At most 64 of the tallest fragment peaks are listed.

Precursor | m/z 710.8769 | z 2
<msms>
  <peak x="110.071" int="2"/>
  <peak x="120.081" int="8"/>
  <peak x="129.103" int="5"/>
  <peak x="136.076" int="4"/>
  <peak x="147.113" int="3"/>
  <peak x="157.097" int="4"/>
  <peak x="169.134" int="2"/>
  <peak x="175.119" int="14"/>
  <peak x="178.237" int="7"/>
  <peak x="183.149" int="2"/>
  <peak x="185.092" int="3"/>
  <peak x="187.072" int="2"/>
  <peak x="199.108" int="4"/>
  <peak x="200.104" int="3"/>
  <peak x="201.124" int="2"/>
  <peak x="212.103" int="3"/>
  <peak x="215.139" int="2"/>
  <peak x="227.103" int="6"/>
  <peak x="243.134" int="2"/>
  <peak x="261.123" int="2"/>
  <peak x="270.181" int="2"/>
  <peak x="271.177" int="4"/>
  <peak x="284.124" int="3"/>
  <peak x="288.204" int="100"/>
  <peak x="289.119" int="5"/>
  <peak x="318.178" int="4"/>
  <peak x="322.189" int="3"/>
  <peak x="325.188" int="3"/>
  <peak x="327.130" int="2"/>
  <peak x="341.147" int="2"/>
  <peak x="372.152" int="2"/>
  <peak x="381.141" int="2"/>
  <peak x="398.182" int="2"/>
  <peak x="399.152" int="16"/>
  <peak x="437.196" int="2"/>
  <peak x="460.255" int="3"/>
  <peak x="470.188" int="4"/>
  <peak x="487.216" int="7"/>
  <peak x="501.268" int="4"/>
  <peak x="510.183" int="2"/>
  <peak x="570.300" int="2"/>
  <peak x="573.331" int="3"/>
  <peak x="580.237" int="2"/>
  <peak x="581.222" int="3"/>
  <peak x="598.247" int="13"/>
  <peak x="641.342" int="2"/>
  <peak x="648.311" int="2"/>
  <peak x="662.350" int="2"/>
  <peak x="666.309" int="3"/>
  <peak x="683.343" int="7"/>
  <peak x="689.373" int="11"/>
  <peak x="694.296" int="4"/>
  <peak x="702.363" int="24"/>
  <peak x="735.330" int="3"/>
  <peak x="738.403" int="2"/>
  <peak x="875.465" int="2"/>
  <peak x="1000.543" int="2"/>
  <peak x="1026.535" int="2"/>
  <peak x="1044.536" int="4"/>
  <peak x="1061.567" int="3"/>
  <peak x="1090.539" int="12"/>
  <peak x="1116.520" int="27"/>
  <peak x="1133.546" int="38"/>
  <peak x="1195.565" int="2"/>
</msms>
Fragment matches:
110.071  immonium H
129.103  y1-H2O
147.113  y1
318.178  y3
570.300  y10++
662.350  y12++
683.343  y6
702.363  precursor-NH3++
738.403  b7
875.465  b8
1026.535  y9
Putative peptide: PPSLTELHLDGNK
Reliability: about even
Neutral mass: 1419.739 Da

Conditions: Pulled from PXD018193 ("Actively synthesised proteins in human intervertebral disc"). Species of origin: Homo sapiens. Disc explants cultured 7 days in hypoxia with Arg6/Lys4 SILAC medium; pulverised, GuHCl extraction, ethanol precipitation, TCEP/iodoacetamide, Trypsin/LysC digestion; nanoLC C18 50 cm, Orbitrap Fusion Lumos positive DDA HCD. Conditions of this sample: material: annulus fibrosus; clinical group: adolescent idiopathic scoliosis (young, non-degenerated); treatment: ex vivo explant culture with heavy arginine and lysine in hypoxia (1% oxygen); time: 7 days; medium: arginine- and lysine-free alpha-MEM with 10% dialysed FBS, Arg6 and Lys4. Proteolysis: trypsin. How were the spectra acquired? On Orbitrap Fusion Lumos, using HCD.